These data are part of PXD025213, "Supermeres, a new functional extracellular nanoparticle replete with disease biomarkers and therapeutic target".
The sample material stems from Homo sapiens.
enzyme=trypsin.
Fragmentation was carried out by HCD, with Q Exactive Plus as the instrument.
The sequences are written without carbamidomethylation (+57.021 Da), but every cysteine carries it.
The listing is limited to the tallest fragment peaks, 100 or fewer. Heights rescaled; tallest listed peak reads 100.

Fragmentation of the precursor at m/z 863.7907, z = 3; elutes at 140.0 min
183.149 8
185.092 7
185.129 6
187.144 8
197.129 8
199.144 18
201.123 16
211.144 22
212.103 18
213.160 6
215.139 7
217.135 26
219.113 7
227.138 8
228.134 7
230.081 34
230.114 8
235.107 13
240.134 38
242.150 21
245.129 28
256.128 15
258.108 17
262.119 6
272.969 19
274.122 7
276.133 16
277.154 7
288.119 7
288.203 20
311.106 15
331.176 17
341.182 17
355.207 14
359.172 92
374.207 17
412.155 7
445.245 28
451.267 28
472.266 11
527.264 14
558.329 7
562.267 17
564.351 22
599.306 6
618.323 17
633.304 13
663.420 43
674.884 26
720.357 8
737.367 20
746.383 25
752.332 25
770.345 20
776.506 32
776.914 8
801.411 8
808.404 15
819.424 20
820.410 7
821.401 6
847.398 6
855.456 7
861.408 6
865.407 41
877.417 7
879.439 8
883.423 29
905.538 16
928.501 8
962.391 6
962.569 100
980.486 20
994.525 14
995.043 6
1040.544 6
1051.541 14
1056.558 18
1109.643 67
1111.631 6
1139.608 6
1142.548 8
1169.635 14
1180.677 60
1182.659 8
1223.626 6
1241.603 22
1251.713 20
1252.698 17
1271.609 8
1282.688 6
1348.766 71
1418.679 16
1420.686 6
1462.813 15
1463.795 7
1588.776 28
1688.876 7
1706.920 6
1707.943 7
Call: YM[+15.9949]TGTTVLPFNPAAFGEIVLYLR [0.99]
Chemical formula: C122H185N27O33S
Monoisotopic mass: 2588.3349 Da
Explained intensity: 59%
Bond coverage: 17 of 22
From protein: Proteasome adapter and scaffold protein ECM29 (ECPAS, Q5VYK3)
Position in protein: 578-600
Taxon: Homo sapiens
Residues the ladder does not order: Y1-M2, G4-V7, L22-R23
Labelled peaks: 962.57 -> y8; 359.17 -> internal PFN; 1348.77 -> y12; 1109.64 -> y9; 1180.68 -> y10; 663.42 -> y5; 865.41 -> b8-H2O; 240.13 -> internal PAA; 776.51 -> y6; 883.42 -> b8; 245.13 -> internal PF; 451.27 -> y3; 674.88 -> y12²⁺; 217.14 -> internal PF-CO; 752.33 -> b7-H2O; 211.14 -> internal LP; 564.35 -> y4; 1241.60 -> b11; 1251.71 -> y11; 770.35 -> b7; 819.42 -> b8-CH4SO; 980.49 -> b9; 288.20 -> y2; 212.10 -> internal NP; 276.13 -> internal AFG; 905.54 -> y7; 201.12 -> internal TV; 311.11 -> b2; 1462.81 -> y13; 527.26 -> internal PFNPA; 183.15 -> internal LP-CO; 277.15 -> internal LY; 412.16 -> b3; 219.11 -> internal AF; 213.16 -> internal VL; 262.12 -> internal FN; 1706.92 -> y15